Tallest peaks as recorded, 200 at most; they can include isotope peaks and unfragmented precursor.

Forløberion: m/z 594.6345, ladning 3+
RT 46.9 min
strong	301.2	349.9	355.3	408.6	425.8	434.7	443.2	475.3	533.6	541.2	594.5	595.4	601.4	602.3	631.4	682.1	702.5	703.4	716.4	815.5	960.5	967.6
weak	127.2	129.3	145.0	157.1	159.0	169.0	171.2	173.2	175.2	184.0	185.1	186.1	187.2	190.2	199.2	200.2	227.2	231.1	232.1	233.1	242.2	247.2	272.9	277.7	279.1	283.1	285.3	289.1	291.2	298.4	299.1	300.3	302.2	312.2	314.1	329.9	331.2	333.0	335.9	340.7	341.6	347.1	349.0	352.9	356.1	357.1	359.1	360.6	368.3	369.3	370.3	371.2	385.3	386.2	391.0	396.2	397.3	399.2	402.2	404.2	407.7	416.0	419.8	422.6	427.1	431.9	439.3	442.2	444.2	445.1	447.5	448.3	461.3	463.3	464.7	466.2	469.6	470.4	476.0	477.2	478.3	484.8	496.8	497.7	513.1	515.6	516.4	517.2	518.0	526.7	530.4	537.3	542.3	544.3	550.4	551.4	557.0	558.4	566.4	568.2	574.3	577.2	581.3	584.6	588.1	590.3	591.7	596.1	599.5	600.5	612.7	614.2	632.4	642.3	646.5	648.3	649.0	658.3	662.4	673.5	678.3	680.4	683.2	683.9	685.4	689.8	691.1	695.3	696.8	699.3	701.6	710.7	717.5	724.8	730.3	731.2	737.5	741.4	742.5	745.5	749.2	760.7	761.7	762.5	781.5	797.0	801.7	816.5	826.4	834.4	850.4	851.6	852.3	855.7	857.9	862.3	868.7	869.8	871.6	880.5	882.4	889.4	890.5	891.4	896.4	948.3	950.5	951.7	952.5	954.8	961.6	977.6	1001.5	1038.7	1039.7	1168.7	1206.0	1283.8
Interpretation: (+43.01)-DHRETVSVIANDLNR, probability 0.75
Peak annotations:
175.2	y1
289.1	y2
291.2	b4++
402.2	y3
408.6	y7++
425.8	b7-H2O++
434.7	b7++
475.3	b8-H2O++
517.2	y4
541.2	b9++
581.3	b4
601.4	y11++
631.4	y5
632.4	y5 isotope
702.5	y6
703.4	y6 isotope
781.5	b6
815.5	y7
816.5	y7 isotope
967.6	b8

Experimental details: Species of origin: Methylorubrum extorquens PA1. Sample details: strain: PA1; material: bacterial cells. The digesting enzyme was trypsin. MS/MS on Orbitrap Fusion, fragmentation by HCD. Fragment m/z values are accurate only to about 0.5.